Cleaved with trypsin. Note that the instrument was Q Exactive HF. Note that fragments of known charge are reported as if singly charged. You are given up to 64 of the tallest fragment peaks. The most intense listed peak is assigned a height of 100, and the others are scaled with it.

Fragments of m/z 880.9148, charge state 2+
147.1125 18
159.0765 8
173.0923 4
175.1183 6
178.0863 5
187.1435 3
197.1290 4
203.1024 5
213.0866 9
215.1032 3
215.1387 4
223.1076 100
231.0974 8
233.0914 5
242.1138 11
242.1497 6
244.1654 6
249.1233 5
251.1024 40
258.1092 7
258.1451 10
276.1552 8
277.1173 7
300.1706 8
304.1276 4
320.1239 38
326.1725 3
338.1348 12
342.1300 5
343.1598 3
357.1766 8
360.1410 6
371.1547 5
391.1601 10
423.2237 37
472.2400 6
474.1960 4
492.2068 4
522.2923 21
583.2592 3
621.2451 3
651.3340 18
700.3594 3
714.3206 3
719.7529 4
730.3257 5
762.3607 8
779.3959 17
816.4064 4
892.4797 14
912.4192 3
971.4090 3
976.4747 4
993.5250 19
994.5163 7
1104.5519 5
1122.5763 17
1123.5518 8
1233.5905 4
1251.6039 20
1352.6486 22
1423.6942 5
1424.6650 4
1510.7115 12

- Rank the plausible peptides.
  1. SYSATEETLQEVFEK	almost certain

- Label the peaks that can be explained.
  m/z 223.11: a2+
m/z 251.10: b2+
m/z 320.12: b3-H2O+
m/z 423.22: y3+
m/z 1352.65: y11+
m/z 522.29: y4+
m/z 1251.60: y10+
m/z 993.53: y8+
m/z 147.11: y1+
m/z 651.33: y5+
m/z 779.40: y6+
m/z 1122.58: y9+
m/z 892.48: y7+
m/z 338.13: b3+
m/z 258.15: y2-H2O+
m/z 391.16: b4-H2O+
m/z 213.09: int. TE-H2O
m/z 357.18: int. QEV
m/z 762.36: y6-NH3+
m/z 159.08: int. SA
m/z 276.16: y2+
m/z 231.10: int. TE
m/z 258.11: int. QE
m/z 277.12: int. FE
m/z 360.14: int. TEE
m/z 472.24: int. ETLQ
m/z 242.15: int. LQ
m/z 249.12: int. FE-CO
m/z 203.10: int. TE-CO
m/z 342.13: int. TEE-H2O
m/z 1104.55: y9-H2O+
m/z 1423.69: y12+
m/z 233.09: b2-H2O+
m/z 1233.59: y10-H2O+
m/z 492.21: b5-H2O+
m/z 173.09: int. AT
m/z 215.14: int. TL
m/z 197.13: int. TL-H2O
m/z 621.25: b6-H2O+
m/z 187.14: int. TL-CO

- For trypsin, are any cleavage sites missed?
  It has none.

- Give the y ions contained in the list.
  y1, y2, y3, y4, y5, y6, y7, y8, y9, y10, y11 and y12.

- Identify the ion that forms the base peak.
  The peak at m/z 223.1076 belongs to a2+, i.e. the first 2 residues (SY), charge 1+, minus CO.

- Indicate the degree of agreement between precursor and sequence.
  The m/z should be 880.9149 in theory, so the error is -0.1 ppm.